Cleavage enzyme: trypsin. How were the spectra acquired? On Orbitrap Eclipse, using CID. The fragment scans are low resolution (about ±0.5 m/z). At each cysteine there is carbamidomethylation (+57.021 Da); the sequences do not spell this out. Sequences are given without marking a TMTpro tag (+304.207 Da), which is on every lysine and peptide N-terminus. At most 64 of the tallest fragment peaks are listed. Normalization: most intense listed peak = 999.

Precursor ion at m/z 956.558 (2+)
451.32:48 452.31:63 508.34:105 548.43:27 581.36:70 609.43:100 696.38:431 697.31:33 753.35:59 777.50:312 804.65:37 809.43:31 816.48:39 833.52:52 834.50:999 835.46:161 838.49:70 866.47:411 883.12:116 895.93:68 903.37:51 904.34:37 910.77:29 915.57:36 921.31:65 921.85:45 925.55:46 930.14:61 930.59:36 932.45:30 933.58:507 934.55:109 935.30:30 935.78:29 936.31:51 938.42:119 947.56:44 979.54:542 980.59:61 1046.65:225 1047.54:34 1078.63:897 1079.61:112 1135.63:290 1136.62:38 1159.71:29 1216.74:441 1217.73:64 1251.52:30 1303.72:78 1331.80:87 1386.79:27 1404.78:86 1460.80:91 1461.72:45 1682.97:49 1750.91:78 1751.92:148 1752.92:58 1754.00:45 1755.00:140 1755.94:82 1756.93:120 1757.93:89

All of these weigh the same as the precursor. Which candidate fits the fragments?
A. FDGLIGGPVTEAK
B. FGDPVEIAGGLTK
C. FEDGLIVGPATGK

C fits best.

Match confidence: confident, 99%
Peak annotations: [(451.32, "y1"), (452.31, "b1"), (508.34, "y2"), (581.36, "b2"), (609.43, "y3"), (696.38, "b3"), (697.31, "b3 iso1"), (753.35, "b4"), (777.50, "y5"), (816.48, "y6-H2O"), (834.50, "y6"), (835.46, "y6 iso1"), (838.49, "a5"), (866.47, "b5"), (915.57, "y7-H2O"), (933.58, "y7"), (934.55, "y7 iso1"), (947.56, "parent-H2O 2+"), (979.54, "b6"), (980.59, "b6 iso1"), (1046.65, "y8"), (1047.54, "y8 iso1"), (1078.63, "b7"), (1079.61, "b7 iso1"), (1135.63, "b8"), (1136.62, "b8 iso1"), (1159.71, "y9"), (1216.74, "y10"), (1217.73, "y10 iso1"), (1303.72, "b10"), (1331.80, "y11"), (1386.79, "b11-H2O"), (1404.78, "b11"), (1460.80, "y12")]